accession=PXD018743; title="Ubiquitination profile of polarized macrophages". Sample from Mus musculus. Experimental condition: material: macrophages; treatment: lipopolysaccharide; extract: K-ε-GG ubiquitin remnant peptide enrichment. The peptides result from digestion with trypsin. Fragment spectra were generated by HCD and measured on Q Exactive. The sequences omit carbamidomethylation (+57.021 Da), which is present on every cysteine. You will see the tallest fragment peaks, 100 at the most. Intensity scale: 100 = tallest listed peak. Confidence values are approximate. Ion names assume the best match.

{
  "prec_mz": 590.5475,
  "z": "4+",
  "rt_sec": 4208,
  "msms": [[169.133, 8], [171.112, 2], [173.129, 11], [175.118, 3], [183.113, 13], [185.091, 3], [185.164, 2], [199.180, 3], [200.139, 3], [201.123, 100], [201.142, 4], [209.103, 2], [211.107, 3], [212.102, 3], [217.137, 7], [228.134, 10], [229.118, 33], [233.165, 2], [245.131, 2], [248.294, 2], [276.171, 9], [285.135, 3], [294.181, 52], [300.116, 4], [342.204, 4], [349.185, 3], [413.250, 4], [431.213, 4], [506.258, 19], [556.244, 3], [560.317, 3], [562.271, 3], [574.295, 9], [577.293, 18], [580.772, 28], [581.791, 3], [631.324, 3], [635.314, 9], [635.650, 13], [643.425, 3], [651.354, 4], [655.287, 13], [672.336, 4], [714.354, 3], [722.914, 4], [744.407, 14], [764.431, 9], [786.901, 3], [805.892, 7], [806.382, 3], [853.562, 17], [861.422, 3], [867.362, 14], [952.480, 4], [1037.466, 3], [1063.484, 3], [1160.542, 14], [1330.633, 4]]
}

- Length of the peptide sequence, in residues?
  It contains 20 residues.

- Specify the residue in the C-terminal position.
  It is lysine (K).

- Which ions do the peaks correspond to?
  a2 201.123
y2 294.181
b2 229.118
y10(2+) 580.772
y4 506.258
y5 577.293
int(PSFK[GG]GL) 744.407
y10 1160.542
y16(3+)+i 635.650
int(PSDFHA) 655.287
int(LN) 228.134
y16(3+) 635.314
int(PSFK[GG]) 574.295
y2-H2O 276.171
int(K[GG]GL) 413.250
y12 1330.633
y7(2+) 431.213
y16(2+) 952.480
b3 342.204
int(PSD) 300.116
y9 1063.484
int(PS) 185.091
int(FH) 285.135
y7 861.422
int(FK[GG]GL) 560.317
y13(2+) 786.901
int(NP) 212.102
y6 714.354
b2-H2O 211.107
int(LN-CO) 200.139
int(GL) 171.112
int(HA) 209.103

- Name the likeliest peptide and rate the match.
  DLLNPSFK[GG]GLPSDFHAPDFK
P(correct): 99%
Lower-ranked matches: none in contention

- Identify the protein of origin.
  Retinoblastoma-like protein 1 (Rbl1, Q64701), residues 221 to 240.

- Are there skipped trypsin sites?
  No missed sites.

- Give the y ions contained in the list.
  y2, y4, y5, y6, y7, y9, y10, y12, y13 and y16.